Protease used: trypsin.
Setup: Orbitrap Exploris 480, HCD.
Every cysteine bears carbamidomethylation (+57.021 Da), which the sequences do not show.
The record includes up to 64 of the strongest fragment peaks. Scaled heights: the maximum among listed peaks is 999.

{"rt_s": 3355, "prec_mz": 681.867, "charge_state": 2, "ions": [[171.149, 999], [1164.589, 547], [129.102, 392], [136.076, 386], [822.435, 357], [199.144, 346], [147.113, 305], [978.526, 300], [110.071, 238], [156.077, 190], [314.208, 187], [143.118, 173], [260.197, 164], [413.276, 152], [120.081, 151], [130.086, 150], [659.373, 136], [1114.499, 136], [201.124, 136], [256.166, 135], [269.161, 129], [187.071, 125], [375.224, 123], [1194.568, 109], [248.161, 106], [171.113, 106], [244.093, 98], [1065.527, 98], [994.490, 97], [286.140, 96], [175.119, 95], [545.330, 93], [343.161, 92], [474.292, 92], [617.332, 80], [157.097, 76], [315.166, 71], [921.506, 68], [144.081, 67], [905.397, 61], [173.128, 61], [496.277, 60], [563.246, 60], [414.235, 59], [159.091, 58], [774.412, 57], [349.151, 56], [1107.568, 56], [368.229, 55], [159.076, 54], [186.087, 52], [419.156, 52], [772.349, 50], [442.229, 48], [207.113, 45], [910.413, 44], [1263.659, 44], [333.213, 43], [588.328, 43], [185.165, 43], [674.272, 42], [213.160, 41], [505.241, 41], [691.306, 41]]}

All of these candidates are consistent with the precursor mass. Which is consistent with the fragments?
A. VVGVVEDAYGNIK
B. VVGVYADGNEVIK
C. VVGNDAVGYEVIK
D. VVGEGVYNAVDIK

D, namely VVGEGVYNAVDIK.

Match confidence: 0.99
Marked peaks: 129.102 is y1-18, 130.086 is y1-17, 136.076 is Y immonium, 147.113 is y1, 157.097 is VG internal, 159.076 is GE-28 internal, 171.149 is a2, 186.087 is NA internal, 187.071 is GE internal, 199.144 is b2, 244.093 is GEG internal, 256.166 is b3, 260.197 is y2, 286.140 is VGE internal, 343.161 is VGEG internal, 349.151 is YNA internal, 375.224 is y3, 414.235 is a5, 442.229 is b5, 474.292 is y4, 545.330 is y5, 659.373 is y6, 822.435 is y7, 921.506 is y8, 978.526 is y9, 1107.568 is y10, 1164.589 is y11, 1263.659 is y12
Further peaks fit a co-eluting peptide: AVEAGYWHLYR, charge 2, m/z 682.84; its peaks: 171.113 is b2, 175.119 is y1, 588.328 is y4, 994.490 is y7, 1065.527 is y8, 1194.568 is y9